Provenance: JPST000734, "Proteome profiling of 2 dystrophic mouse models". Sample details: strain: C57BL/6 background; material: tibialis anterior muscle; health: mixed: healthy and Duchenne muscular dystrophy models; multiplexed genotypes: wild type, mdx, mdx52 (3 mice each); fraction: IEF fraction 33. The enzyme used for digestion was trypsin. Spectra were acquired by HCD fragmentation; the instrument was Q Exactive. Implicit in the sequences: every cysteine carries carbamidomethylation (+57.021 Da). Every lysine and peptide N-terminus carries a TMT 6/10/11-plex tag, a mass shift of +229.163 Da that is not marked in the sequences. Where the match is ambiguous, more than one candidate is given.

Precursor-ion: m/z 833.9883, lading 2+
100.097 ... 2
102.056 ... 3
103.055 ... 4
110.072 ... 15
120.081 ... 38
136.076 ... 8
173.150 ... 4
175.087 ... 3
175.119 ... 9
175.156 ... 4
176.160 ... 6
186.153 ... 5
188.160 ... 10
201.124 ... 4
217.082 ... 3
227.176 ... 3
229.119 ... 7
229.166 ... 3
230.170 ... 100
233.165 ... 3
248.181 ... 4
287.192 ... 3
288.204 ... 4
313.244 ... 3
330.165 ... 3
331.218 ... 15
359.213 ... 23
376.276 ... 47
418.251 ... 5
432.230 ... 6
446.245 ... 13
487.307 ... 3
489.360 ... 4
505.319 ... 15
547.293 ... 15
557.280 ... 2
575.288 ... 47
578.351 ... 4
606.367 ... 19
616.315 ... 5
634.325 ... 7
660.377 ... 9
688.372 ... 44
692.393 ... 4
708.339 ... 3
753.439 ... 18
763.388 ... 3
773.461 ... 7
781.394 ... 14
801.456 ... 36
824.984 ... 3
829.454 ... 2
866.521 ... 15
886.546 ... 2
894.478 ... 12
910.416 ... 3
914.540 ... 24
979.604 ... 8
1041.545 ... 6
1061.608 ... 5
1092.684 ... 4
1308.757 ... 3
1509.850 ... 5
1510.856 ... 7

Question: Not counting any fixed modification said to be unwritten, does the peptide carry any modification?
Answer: The answer is no.

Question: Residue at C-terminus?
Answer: Lysine (K)

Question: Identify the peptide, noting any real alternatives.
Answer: ESELLLFTEK
Estimated confidence: 0.99

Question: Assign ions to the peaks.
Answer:
mz,ion
376.276,y1
505.319,y2
606.367,y3
753.439,y4
866.521,y5
979.604,y6
1092.684,y7
1308.757,y9
359.213,b1
446.245,b2
575.288,b3
688.372,b4
801.456,b5
914.540,b6
1061.608,b7
487.307,y2-18
557.280,b3-18
331.218,a1
418.251,a2
547.293,a3
660.377,a4
773.461,a5
886.546,a6
824.984,precursor-18^2+
217.082,int(SE)
227.176,int(LL)
330.165,int(SEL)
102.056,imm. E
120.081,imm. F
230.170,intact tag